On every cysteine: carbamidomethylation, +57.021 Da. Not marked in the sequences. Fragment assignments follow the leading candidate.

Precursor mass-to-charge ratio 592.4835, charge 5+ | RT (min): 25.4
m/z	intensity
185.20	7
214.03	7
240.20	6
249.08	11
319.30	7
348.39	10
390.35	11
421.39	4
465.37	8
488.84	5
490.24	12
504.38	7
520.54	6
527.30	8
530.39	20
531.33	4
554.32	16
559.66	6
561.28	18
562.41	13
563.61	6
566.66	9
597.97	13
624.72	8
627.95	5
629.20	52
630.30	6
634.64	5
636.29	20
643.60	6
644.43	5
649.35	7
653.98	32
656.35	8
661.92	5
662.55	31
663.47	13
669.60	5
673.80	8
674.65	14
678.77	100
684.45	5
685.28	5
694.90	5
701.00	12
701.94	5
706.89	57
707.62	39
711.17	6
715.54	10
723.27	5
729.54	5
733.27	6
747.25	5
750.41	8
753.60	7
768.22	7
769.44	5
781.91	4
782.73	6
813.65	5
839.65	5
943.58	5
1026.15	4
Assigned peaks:
319.30: y3
390.35: y4
504.38: y5
561.28: y6
662.55: y7
490.24: y10^2
839.65: y17^2
597.97: y18^3
636.29: y19^3
674.65: y20^3
706.89: y21^3
249.08: b2
348.39: b3
701.00: y21-18^3
554.32: y11^2 or y17-18^3
663.47: y7 isotope
Rank 1: TM[+15.9949]VVHEKPDDLGRGGNEESTKTGNAGSR
Match confidence: likely
Alternatives: -
Neutral mass: 2957.381 Da

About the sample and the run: Organism(s): Sus scrofa domesticus. SDS protein extraction, SDS-PAGE (4-20%) cut into 20 bands, in-gel digestion, C18 zip-tip cleanup; nanoLC (PepMap C18 50 cm, 90 min gradient) on LTQ Orbitrap Velos, positive DDA top-20 CID. Recorded for this sample: strain: Pietrain; material: ejaculated spermatozoa; health: mature fertile; fraction: gel band 17; extract: SDS extraction, SDS-PAGE in-gel tryptic digest. Digest: trypsin. Measured on LTQ Orbitrap Velos (CID). Expect fragment mass errors of up to 0.5 m/z.